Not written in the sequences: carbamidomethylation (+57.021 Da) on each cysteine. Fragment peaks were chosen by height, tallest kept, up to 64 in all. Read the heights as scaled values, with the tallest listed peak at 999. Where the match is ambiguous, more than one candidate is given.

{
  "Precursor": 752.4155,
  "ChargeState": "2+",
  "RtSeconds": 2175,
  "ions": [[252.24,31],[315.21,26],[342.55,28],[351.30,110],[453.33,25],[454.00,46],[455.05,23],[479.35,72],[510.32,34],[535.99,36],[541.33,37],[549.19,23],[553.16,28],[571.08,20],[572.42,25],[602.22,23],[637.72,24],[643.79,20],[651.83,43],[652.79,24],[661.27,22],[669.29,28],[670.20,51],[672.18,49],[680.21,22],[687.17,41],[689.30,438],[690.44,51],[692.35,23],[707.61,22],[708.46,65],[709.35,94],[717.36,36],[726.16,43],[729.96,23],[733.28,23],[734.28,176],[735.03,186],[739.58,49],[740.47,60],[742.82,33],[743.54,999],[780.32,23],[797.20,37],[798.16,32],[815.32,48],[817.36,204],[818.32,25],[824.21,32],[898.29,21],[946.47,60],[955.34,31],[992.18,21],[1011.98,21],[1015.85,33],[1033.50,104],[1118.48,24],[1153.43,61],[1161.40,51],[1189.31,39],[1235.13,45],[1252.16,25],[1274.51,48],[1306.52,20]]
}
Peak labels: y2 +AR(+6) at 252.24, y3 +V at 351.30, y4 +Q at 479.35, y6 +PL at 689.30, y7 +Q at 817.36, y8 +E at 946.47, y9 +S at 1033.50, y10 +Q at 1161.40, y11 +L at 1274.51, b6 at 687.17, b7 +Q at 815.32, b10 +PLQ at 1153.43, b4-NH3 at 454.00, b6-H2O at 669.29, b6-NH3 at 670.20, b7-H2O at 797.20, b12-NH3 at 1306.52, a3 at 315.21, prec-H2O++ at 743.54, y6 13C at 690.44, y7 13C at 818.32
Assignment: QTLQSEQPLQVAR(+6)
Conf.: 0.99
Other contenders: -
Mods: a heavy SILAC label on R13; Mass error: +1.1 ppm; Matched intensity: 60%; Cleavages seen: 9 of 12; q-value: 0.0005; Protein's organism: Mus musculus; Order not shown by the fragments: Q1-T2, P8-L9, A12-R13

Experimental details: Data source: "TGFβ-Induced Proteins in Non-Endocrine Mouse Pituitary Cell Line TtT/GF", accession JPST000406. Sample organism: Mus musculus. Experimental condition: strain: TtT/GF; material: cultured cells; silac mix: vehicle (light) and TGFβ (heavy); fraction: fraction 9. Digestion was done with trypsin. Instrument | LTQ Orbitrap. Fragments were measured at unit resolution, so match them within 0.5 m/z.